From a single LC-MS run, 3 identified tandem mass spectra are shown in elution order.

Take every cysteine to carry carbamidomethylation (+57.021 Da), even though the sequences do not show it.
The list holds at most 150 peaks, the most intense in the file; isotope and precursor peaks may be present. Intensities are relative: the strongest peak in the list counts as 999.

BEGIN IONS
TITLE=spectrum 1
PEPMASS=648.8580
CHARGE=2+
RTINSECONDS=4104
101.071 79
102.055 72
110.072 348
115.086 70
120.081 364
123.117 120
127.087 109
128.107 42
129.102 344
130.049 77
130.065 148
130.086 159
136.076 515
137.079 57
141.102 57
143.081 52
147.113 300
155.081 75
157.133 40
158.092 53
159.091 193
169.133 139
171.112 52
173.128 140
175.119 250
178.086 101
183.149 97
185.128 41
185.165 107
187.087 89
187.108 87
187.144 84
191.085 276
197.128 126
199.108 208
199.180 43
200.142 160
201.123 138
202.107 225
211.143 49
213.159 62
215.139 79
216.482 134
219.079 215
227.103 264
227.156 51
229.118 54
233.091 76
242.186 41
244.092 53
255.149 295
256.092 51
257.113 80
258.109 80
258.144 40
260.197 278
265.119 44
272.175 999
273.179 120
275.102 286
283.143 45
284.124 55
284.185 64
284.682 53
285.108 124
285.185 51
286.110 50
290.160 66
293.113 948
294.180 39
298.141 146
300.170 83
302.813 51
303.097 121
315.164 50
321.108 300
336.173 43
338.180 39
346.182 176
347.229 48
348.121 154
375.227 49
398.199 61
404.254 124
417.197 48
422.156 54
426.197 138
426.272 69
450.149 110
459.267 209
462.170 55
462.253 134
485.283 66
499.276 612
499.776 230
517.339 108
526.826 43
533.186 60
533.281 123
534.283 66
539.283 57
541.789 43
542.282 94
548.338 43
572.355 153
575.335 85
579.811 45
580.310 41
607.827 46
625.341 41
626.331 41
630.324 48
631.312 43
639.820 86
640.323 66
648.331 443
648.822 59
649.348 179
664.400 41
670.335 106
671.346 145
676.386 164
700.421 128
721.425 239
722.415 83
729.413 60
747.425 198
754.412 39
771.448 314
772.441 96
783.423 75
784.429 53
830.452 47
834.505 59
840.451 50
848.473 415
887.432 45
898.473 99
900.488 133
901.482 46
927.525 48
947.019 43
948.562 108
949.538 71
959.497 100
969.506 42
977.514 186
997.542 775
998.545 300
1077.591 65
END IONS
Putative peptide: WIPEAQILGGGR, probability 0.99
Peak labels: 101.071 = Imm-Q, 102.055 = Imm-E, 158.092 = y1-NH3, 159.091 = Imm-W, 175.119 = y1, 272.175 = a2, 273.179 = a2 isotope, 298.141 = int PEA, 300.170 = b2, 346.182 = y4, 426.197 = int PEAQ, 426.272 = int AQIL, 459.267 = y5, 499.276 = y10++, 499.776 = y10++ isotope, 539.283 = int PEAQI, 572.355 = y6, 754.412 = y8-NH3, 771.448 = y8, 900.488 = y9, 997.542 = y10, 998.545 = y10 isotope

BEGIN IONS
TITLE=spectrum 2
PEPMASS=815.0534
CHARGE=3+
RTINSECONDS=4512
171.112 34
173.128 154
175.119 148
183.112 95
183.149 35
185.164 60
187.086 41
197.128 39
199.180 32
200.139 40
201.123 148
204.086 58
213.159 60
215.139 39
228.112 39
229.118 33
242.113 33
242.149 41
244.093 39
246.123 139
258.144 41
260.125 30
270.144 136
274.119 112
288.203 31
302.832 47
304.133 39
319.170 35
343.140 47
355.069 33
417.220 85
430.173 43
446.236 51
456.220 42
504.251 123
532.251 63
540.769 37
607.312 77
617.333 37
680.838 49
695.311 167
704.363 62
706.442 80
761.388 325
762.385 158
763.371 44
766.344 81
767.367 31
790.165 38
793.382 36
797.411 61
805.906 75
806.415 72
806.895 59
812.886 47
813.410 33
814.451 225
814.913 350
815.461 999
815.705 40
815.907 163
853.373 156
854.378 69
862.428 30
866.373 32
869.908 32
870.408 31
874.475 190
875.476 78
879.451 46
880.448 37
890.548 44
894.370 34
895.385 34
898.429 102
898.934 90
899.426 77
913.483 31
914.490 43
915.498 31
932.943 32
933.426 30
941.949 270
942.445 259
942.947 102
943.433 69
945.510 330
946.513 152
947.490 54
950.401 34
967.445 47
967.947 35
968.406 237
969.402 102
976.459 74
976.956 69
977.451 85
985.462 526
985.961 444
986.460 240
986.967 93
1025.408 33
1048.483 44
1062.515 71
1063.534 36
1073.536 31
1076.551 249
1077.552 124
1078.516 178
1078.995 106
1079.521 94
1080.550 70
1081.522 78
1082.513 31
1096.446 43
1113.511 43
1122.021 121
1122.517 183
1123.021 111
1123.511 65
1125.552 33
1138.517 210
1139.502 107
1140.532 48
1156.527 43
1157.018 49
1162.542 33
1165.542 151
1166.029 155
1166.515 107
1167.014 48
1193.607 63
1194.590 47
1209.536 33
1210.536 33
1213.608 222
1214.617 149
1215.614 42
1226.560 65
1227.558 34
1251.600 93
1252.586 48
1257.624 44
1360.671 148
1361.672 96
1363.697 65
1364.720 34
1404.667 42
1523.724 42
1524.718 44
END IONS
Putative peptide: ISSWSSGNTYFHMALGSLGQGSR, probability 0.99
Peak labels: 171.112 = int LG, 173.128 = a2, 175.119 = y1, 183.112 = b2-H2O, 201.123 = b2, 242.149 = int ALG, 246.123 = int SW-CO, 258.144 = int LGS, 270.144 = b3-H2O, 274.119 = int SW, 319.170 = y3, 456.220 = b4-H2O, 504.251 = y5, 607.312 = y12++, 617.333 = y6, 680.838 = y13++, 704.363 = y7, 761.388 = y8, 812.886 = y15++, 869.908 = y16++, 870.408 = y16++ isotope, 874.475 = y9, 875.476 = y9 isotope, 898.429 = y17++, 898.934 = y17++ isotope, 932.943 = y18-H2O++, 933.426 = y18-NH3++, 941.949 = y18++, 942.445 = y18++ isotope, 942.947 = y18++ 2nd isotope, 945.510 = y10, 946.513 = y10 isotope, 976.459 = y19-H2O++, 976.956 = y19-H2O++ isotope, 977.451 = y19-H2O++ 2nd isotope, 985.462 = y19++, 985.961 = y19++ isotope, 986.460 = y19++ 2nd isotope, 986.967 = y19++ 3rd isotope, 1076.551 = y11, 1077.552 = y11 isotope, 1078.516 = y20++, 1113.511 = y21-NH3++, 1122.021 = y21++, 1122.517 = y21++ isotope, 1123.021 = y21++ 2nd isotope, 1156.527 = y22-H2O++, 1165.542 = y22++, 1213.608 = y12, 1214.617 = y12 isotope, 1215.614 = y12 2nd isotope, 1360.671 = y13, 1361.672 = y13 isotope, 1523.724 = y14, 1524.718 = y14 isotope
Likely also present: KYPYVEVNSILGIDSAYDQNR/3 at m/z 815.41, with 417.220 = y3, 695.311 = y5, 766.344 = y6, 853.373 = y7, 968.406 = y8, 1138.517 = y10, 1251.600 = y11

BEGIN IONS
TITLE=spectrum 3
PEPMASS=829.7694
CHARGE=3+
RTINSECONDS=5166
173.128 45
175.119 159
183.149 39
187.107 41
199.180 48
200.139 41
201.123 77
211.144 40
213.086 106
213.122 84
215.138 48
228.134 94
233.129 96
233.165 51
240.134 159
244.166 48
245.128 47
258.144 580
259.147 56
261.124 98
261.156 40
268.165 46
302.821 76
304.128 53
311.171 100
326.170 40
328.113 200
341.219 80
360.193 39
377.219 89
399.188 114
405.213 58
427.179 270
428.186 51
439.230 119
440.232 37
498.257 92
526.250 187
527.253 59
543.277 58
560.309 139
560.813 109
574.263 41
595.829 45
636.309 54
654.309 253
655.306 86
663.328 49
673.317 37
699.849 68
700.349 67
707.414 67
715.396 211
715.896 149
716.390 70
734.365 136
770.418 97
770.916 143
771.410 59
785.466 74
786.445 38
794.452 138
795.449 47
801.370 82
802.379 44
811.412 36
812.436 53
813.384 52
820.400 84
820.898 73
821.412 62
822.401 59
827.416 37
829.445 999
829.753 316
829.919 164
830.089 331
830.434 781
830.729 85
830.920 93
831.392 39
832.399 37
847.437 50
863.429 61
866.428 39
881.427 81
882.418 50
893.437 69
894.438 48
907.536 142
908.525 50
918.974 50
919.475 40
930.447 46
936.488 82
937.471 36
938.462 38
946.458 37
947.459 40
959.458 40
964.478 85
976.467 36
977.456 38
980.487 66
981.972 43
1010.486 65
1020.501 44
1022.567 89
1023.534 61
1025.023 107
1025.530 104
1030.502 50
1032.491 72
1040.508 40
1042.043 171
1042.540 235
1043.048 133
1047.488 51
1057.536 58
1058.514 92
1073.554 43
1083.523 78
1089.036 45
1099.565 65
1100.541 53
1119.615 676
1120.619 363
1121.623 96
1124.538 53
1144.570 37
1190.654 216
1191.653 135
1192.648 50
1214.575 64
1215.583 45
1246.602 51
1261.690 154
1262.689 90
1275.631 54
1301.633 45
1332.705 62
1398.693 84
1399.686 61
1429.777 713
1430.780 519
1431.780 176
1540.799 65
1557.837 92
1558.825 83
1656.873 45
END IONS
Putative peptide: SGLFPDDVVQPAAAPDLSFSLGKR, probability 0.99
Peak labels: 173.128 = int LS-CO, 175.119 = y1, 200.139 = int VQ-CO, 201.123 = int LS, 213.086 = int PD, 228.134 = int VQ, 240.134 = b3-H2O, 245.128 = int FP, 258.144 = b3, 259.147 = b3 isotope, 311.171 = int PAAA, 326.170 = int PDL, 328.113 = int PDD, 377.219 = a4, 405.213 = b4, 427.179 = int PDDV, 428.186 = int PDDV isotope, 526.250 = int PDDVV, 527.253 = int PDDVV isotope, 560.309 = y10++, 560.813 = y10++ isotope, 595.829 = y11++, 654.309 = int PDDVVQ, 655.306 = int PDDVVQ isotope, 707.414 = y6, 715.396 = y14++, 715.896 = y14++ isotope, 770.418 = y15-H2O++, 770.916 = y15-NH3++, 794.452 = y7, 795.449 = y7 isotope, 813.384 = b8-H2O, 831.392 = b8, 832.399 = b8 isotope, 907.536 = y8, 930.447 = b9, 1022.567 = y9, 1040.508 = b10-H2O, 1042.043 = y20++, 1042.540 = y20++ isotope, 1043.048 = y20++ 2nd isotope, 1058.514 = b10, 1119.615 = y10, 1120.619 = y10 isotope, 1121.623 = y10 2nd isotope, 1190.654 = y11, 1191.653 = y11 isotope, 1192.648 = y11 2nd isotope, 1261.690 = y12, 1262.689 = y12 isotope, 1429.777 = y14, 1430.780 = y14 isotope, 1431.780 = y14 2nd isotope, 1540.799 = y15-NH3, 1557.837 = y15

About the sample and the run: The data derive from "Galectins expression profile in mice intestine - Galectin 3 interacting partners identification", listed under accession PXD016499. The sample derives from Mus musculus. Sample conditions: strain: C57BL/6; material: jejunum enterocytes. Digestion protease: trypsin. The peptide ions were fragmented by HCD.